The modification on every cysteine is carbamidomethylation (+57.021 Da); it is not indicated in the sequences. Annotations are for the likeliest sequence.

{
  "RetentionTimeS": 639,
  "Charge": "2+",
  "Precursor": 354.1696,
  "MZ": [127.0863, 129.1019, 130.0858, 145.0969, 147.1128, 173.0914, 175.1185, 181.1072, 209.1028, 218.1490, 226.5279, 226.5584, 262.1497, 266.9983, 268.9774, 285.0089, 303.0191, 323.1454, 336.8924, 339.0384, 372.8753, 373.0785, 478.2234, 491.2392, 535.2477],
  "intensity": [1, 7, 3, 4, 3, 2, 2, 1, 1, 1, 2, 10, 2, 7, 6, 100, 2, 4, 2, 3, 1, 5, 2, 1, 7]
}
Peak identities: 175.1185 = y_1; 262.1497 = y_2; 478.2234 = y_4; 535.2477 = y_5; 173.0914 = b_2; 145.0969 = a_2
Rank 1: ATGSESR (90%)
Modifications: none
Molecular formula: C26H46N10O13
Theoretical neutral mass: 706.3246 Da
Error: +0.1 ppm
Matched intensity: 10%
Bond coverage: 4 of 6
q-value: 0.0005
Order not fixed by the main ion series: A1-T2, S4-E5

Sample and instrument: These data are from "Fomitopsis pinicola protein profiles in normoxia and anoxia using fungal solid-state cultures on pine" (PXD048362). The sample is from Fomitopsis pinicola. Digestion: trypsin. Mass spectrometer used: Orbitrap Exploris 480.